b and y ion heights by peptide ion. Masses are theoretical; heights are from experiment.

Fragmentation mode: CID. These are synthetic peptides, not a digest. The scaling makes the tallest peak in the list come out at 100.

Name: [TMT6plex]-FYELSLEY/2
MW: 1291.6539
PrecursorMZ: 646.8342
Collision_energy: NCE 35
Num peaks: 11
311.124 26 y2
424.208 8 y3
511.240 16 y4
540.302 5 b2
624.324 24 y5
669.345 13 b3
753.367 3 y6
782.429 50 b4
869.461 61 b5
982.545 100 b6
1111.587 47 b7

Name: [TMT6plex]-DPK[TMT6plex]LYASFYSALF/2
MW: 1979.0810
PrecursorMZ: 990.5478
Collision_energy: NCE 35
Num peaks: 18
345.197 14 b1
573.850 7 b6 2+
617.366 8 b7 2+
690.900 21 b8 2+
772.432 37 b9 2+
799.508 2 b3
815.948 51 b10 2+
818.453 1 y12 2+
851.466 100 b11 2+
905.440 1 y8
908.008 93 b12 2+
912.592 4 b4
1075.655 4 b5
1146.692 4 b6
1233.724 2 b7
1380.793 2 b8
1543.856 1 b9
1635.898 10 y12

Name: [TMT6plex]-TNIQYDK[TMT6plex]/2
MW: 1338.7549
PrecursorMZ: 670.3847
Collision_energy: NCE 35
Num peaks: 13
331.218 37 b1
376.276 91 y1
445.261 23 b2
491.303 15 y2
505.279 1 y6 2+
558.345 25 b3
654.366 28 y3
686.403 23 b4
782.425 33 y4
849.467 13 b5
895.509 15 y5
964.494 100 b6
1009.552 19 y6

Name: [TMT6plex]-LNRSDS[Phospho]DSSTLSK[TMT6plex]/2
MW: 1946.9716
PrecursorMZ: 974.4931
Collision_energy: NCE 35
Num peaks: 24
376.276 12 y1
457.297 3 b2
463.308 11 y2
576.392 8 y3
592.761 4 b8 2+
613.398 5 b3
636.277 2 b9 2+
677.440 4 y4
686.801 1 b10 2+
700.430 4 b4
746.348 9 y11 2+
764.472 8 y5
786.859 22 b12 2+
803.370 6 y12 2+
815.457 100 b5
851.504 74 y6
966.531 23 y7
982.456 2 b6
1097.483 26 b7
1133.529 34 y8
1248.556 3 y9
1335.588 4 y10
1485.678 3 b11
1572.710 4 b12

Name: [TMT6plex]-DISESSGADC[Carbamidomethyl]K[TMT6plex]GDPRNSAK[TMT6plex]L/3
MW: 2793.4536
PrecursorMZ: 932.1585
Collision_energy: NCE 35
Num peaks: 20
345.197 2 b1
458.281 1 b2
489.360 1 y2
507.816 100 y7 2+
560.397 1 y3
647.429 3 y4
674.356 3 b4
761.472 6 y5
804.901 1 b11 2+
852.485 15 y11 2+
890.925 76 b13 2+
909.998 1 y12 2+
976.478 1 b8
1014.626 46 y7
1017.544 2 y15 2+
1061.060 3 y16 2+
1091.505 12 b9
1169.097 2 y18 2+
1225.639 1 y19 2+
1780.842 39 b13

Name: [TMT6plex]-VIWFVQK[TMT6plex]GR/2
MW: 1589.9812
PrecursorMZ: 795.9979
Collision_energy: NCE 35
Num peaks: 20
232.140 1 y2
329.239 50 b1
442.323 43 b2
482.301 1 y6 2+
575.340 7 y7 2+
589.398 9 y3
628.402 29 b3
631.882 10 y8 2+
680.431 15 b7 2+
708.942 19 b8 2+
717.457 100 y4
775.470 31 b4
816.525 21 y5
874.539 15 b5
963.594 43 y6
1002.597 9 b6
1149.673 70 y7
1262.757 67 y8
1359.855 7 b7
1416.877 22 b8

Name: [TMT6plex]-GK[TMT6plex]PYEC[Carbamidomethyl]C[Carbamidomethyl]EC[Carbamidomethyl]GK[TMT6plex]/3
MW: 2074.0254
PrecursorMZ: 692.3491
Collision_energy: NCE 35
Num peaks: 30
287.192 7 b1
322.728 15 b2 2+
361.689 4 y4 2+
371.255 3 b3 2+
376.276 56 y1
433.297 58 y2
452.786 24 b4 2+
517.308 100 b5 2+
521.719 11 y6 2+
586.241 14 y7 2+
593.328 78 y3
597.323 63 b6 2+
644.450 36 b2
667.772 32 y8 2+
677.338 64 b7 2+
716.299 19 y9 2+
722.370 51 y4
741.502 70 b3
821.875 33 b9 2+
850.386 25 b10 2+
882.401 35 y5
894.928 13 y10 2+
904.566 13 b4
1033.608 15 b5
1042.432 37 y6
1171.474 9 y7
1193.639 8 b6
1353.670 1 b7
1431.590 30 y9
1482.712 2 b8

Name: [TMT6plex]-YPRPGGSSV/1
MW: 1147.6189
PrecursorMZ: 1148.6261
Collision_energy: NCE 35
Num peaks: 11
393.234 59 b1
490.286 6 b2
503.246 55 y6
646.387 100 b3
659.347 2 y7
743.440 2 b4
756.400 96 y8
800.462 9 b5
857.483 15 b6
944.515 24 b7
1031.547 66 b8

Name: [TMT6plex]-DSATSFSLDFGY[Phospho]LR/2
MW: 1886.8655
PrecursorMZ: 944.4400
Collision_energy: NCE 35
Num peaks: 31
288.203 1 y2
345.197 12 b1
432.229 7 b2
503.266 9 b3
525.736 3 y8 2+
531.233 3 y3
588.254 13 y4
599.271 3 y9 2+
604.314 13 b4
642.787 2 y10 2+
691.346 11 b5
693.310 3 y11 2+
728.829 8 y12 2+
735.323 100 y5
772.345 8 y13 2+
838.414 17 b6
850.349 21 y6
925.446 43 b7
963.434 8 y7
1038.531 12 b8
1050.466 17 y8
1153.557 78 b9
1197.534 12 y9
1284.566 9 y10
1300.626 10 b10
1357.647 3 b11
1385.614 9 y11
1456.651 3 y12
1543.683 17 y13
1600.677 3 b12
1713.761 11 b13

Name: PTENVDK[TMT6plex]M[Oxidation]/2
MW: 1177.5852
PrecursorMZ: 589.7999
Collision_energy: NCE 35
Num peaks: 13
199.108 8 b2
328.150 4 b3
442.193 12 b4
490.750 12 y6 2+
507.277 100 b7 2+
523.311 31 y2
541.262 42 b5
638.338 46 y3
656.289 15 b6
737.406 8 y4
851.449 15 y5
980.492 12 y6
1013.547 8 b7

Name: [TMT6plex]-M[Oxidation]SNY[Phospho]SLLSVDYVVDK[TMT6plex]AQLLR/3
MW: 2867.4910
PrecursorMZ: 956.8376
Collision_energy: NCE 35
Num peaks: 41
377.206 6 b1
401.287 4 y3
464.238 2 b2
479.324 84 y6 2+
529.346 6 y4
536.837 6 y7 2+
578.281 2 b3
586.372 6 y8 2+
600.383 8 y5
635.906 10 y9 2+
717.438 94 y10 2+
774.951 13 y11 2+
821.310 9 b4
824.485 10 y12 2+
868.001 26 y13 2+
924.543 100 y14 2+
957.641 2 y6
981.085 7 y15 2+
1021.426 6 b6
1024.601 8 y16 2+
1072.668 11 y7
1134.510 11 b7
1135.065 8 b15 2+
1146.116 5 y17 2+
1170.584 4 b16 2+
1171.736 11 y8
1203.138 11 y18 2+
1221.542 6 b8
1234.613 3 b17 2+
1246.654 24 y19 2+
1270.804 6 y9
1291.155 4 b18 2+
1320.611 9 b9
1347.697 22 b19 2+
1433.868 4 y10
1435.638 11 b10
1548.895 4 y11
1697.770 1 b12
1734.995 1 y13
1848.079 6 y14
1911.865 5 b14

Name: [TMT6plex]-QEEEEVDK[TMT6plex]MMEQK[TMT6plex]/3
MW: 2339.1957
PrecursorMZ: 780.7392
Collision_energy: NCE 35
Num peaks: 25
358.229 5 b1
376.276 30 y1
487.271 14 b2
504.334 11 y2
616.314 7 b3
626.862 100 y6 2+
633.377 7 y3
684.375 7 y7 2+
723.380 25 b8 2+
733.909 16 y8 2+
745.357 11 b4
764.417 18 y4
788.900 7 b9 2+
798.430 11 y9 2+
854.420 11 b10 2+
862.952 11 y10 2+
874.399 11 b5
895.458 9 y5
918.942 32 b11 2+
927.473 9 y11 2+
973.468 9 b6
982.971 18 b12 2+
991.994 25 y12 2+
1088.495 48 b7
1252.716 5 y6

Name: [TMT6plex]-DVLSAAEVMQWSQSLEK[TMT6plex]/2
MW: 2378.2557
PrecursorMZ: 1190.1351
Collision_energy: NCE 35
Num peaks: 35
345.197 11 b1
376.276 18 y1
444.266 11 b2
505.318 17 y2
557.350 19 b3
617.835 3 y8 2+
618.402 7 y3
644.382 22 b4
683.355 1 y9 2+
705.434 31 y4
715.419 25 b5
786.456 57 b6
833.493 10 y5
911.964 4 y14 2+
915.498 100 b7
920.525 46 y6
968.506 3 y15 2+
1014.567 74 b8
1018.040 6 y16 2+
1106.604 56 y7
1145.607 56 b9
1234.663 39 y8
1273.666 40 b10
1365.703 68 y9
1459.745 28 b11
1464.772 29 y10
1546.777 10 b12
1593.814 32 y11
1664.852 21 y12
1674.836 7 b13
1735.889 8 y13
1761.868 7 b14
1822.921 25 y14
1874.952 3 b15
1936.005 4 y15